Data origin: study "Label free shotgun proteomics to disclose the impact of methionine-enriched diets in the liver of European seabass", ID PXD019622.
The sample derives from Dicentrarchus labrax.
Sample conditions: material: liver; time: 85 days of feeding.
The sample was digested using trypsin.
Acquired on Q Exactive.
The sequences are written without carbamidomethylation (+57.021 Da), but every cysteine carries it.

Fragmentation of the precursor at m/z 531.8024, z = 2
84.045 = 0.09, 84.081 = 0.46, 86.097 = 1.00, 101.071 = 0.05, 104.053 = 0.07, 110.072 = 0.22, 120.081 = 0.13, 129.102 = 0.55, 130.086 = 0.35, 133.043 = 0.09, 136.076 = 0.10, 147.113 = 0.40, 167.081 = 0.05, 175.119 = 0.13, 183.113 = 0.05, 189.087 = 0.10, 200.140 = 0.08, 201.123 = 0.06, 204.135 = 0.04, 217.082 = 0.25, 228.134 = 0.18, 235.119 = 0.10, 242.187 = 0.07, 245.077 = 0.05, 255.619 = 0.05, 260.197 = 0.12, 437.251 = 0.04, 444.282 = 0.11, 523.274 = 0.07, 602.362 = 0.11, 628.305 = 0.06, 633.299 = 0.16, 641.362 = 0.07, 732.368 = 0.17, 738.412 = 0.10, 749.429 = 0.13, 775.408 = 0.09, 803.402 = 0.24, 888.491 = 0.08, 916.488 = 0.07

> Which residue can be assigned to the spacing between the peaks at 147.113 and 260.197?
The residue matching the gap of 113.084 is leucine or isoleucine (L/I), residue mass 113.084.

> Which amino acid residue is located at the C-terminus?
Lysine, written K.

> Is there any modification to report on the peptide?
No reportable modification.

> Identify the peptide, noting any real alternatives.
RFAEEVALK
Conf.: confident, 98%
Also possible: n/a

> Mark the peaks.
84.045  imm. E-H2O
84.081  imm. K-NH3
86.097  imm. L/I
120.081  imm. F
129.102  y1-H2O
130.086  y1-NH3
147.113  y1
242.187  y2-H2O
260.197  y2
633.299  b5
732.368  b6
775.408  a7
803.402  b7
888.491  a8
916.488  b8

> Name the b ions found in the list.
b5, b6, b7 and b8.

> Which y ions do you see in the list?
y1 and y2.

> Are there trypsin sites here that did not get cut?
1; cleavage was missed after R1.

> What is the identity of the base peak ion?
The identity of the m/z 86.097 peak is imm. L/I: the immonium ion of leucine or isoleucine.